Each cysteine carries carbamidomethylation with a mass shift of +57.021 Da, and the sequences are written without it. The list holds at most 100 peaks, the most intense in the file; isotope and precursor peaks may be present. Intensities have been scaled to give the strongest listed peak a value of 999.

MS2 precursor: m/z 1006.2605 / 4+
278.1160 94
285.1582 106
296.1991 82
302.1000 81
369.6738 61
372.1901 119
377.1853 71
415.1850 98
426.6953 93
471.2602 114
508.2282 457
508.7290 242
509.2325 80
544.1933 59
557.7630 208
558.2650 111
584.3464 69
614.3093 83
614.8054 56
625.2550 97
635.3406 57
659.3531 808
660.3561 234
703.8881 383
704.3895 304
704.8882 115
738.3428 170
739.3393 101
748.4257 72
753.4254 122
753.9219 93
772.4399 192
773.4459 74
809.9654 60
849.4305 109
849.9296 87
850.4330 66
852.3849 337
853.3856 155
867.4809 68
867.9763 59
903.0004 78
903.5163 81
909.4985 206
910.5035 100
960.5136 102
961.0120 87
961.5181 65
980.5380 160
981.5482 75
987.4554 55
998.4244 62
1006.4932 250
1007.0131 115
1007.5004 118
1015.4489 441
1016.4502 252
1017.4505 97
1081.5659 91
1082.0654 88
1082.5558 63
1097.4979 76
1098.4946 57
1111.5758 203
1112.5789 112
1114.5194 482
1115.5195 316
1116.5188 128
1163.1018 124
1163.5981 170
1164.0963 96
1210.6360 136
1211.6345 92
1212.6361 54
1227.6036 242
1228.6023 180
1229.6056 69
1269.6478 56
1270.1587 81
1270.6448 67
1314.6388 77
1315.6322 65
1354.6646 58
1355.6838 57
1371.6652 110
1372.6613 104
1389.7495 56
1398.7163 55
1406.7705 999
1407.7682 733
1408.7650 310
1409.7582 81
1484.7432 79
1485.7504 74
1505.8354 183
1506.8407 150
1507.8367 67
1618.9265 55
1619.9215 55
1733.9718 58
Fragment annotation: 659.3531 y7 | 772.4399 y8 | 909.4985 y9 | 980.5380 y10 | 1111.5758 y11 | 1210.6360 y12 | 1406.7705 y14 | 703.8881 y14++ | 1505.8354 y15 | 753.4254 y15++ | 1618.9265 y16 | 809.9654 y16++ | 1733.9718 y17 | 867.4809 y17++ | 903.0004 y18++ | 960.5136 y19++ | 1081.5659 y21++ | 1163.1018 y22++ | 1269.6478 y24++ | 625.2550 b5 | 738.3428 b6 | 369.6738 b6++ | 852.3849 b7 | 426.6953 b7++ | 1015.4489 b8 | 508.2282 b8++ | 1114.5194 b9 | 557.7630 b9++ | 1227.6036 b10 | 614.3093 b10++ | 1314.6388 b11 | 1371.6652 b12 | 1484.7432 b13 | 849.4305 b15++ | 1389.7495 y14-NH3 | 998.4244 b8-NH3 | 1097.4979 b9-NH3 | 987.4554 a8 | 278.1160 internal NY | 285.1582 internal GIN | 296.1991 internal VPV | 302.1000 internal DAD | 372.1901 internal SGIN | 377.1853 internal NYV | 415.1850 internal DADI | 635.3406 internal PVVMAH | 508.7290 b8++ isotope | 509.2325 b8++ 2nd isotope | 558.2650 b9++ isotope | 614.8054 b10++ isotope | 660.3561 y7 isotope | 704.3895 y14++ isotope | 704.8882 y14++ 2nd isotope | 739.3393 b6 isotope | 753.9219 y15++ isotope | 773.4459 y8 isotope | 849.9296 b15++ isotope | 850.4330 b15++ 2nd isotope | 853.3856 b7 isotope | 867.9763 y17++ isotope | 910.5035 y9 isotope | 961.0120 y19++ isotope | 961.5181 y19++ 2nd isotope | 981.5482 y10 isotope | 1016.4502 b8 isotope | 1017.4505 b8 2nd isotope | 1082.0654 y21++ isotope | 1098.4946 b9-NH3 isotope | 1112.5789 y11 isotope | 1115.5195 b9 isotope | 1116.5188 b9 2nd isotope | 1163.5981 y22++ isotope | 1164.0963 y22++ 2nd isotope | 1211.6345 y12 isotope | 1212.6361 y12 2nd isotope | 1228.6023 b10 isotope | 1229.6056 b10 2nd isotope | 1270.1587 y24++ isotope | 1315.6322 b11 isotope | 1372.6613 b12 isotope | 1407.7682 y14 isotope | 1408.7650 y14 2nd isotope | 1409.7582 y14 3rd isotope | 1485.7504 b13 isotope | 1506.8407 y15 isotope | 1507.8367 y15 2nd isotope | 1619.9215 y16 isotope
Call: HVCNNLNYVISGINVYNQDADIVPVVMAHLPAGTSAR (prob. 99%)
Molecular formula: C175H277N51O54S2
Calculated mass: 4020.9938 Da
Precursor error: +4.7 ppm
Share of listed intensity explained: 92%
Bond coverage: 23 of 36
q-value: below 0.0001
From protein: Egg-specific protein (693022, Q17219)
Residues: 413-449
Taxon: Bombyx mori
Neutral mass: 4021.013 Da
Order not shown by the fragments: H1-N5, N14-V15, N17-Q18, P24-V25, P31-R37

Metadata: The sample originates from Bombyx mori. Sample conditions: material: whole animal; time: egg, freshly laid (white); stage: egg. The digest was prepared with trypsin. The instrument was Orbitrap Exploris 480, and the fragmentation method was HCD.